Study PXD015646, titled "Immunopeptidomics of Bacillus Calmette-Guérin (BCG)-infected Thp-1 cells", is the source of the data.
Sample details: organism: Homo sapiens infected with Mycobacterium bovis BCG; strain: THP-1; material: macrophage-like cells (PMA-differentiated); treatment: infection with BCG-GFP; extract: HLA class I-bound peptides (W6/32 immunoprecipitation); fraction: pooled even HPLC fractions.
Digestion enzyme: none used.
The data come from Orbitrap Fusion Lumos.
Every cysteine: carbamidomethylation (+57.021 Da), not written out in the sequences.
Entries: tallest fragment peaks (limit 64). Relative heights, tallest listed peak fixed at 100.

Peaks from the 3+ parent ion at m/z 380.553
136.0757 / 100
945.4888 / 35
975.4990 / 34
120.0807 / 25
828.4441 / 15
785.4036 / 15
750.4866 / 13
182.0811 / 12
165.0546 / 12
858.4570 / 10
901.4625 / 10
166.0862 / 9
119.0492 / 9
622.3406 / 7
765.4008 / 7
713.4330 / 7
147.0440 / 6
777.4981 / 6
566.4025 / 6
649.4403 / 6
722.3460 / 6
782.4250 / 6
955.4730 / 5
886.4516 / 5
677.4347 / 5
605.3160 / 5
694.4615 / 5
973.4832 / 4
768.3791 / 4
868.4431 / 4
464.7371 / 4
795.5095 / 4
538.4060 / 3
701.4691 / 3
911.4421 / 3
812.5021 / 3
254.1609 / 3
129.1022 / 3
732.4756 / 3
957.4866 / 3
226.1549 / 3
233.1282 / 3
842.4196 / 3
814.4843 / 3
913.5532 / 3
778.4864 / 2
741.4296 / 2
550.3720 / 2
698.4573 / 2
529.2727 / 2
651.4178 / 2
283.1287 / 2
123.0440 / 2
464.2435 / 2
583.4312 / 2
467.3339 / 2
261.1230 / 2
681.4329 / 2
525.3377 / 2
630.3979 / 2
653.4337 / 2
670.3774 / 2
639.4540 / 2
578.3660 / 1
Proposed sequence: YPKKLVQTY (confidence 95%)
Elemental formula: C55H86N12O14
Calculated monoisotopic mass: 1138.6386 Da
Explained intensity: 28%
Bonds covered: 4 of 8
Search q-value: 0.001
Neutral mass: 1138.637 Da
Residues the ladder does not order: Y1-P2, K3-L5, V6-Q7
Interpreted peaks: 136.08 = Imm-Y, 182.08 = y1, 233.13 = a2, 261.12 = b2, 283.13 = y2, 467.33 = int(PKKL), 566.40 = int(PKKLV), 630.40 = b5, 694.46 = int(PKKLVQ)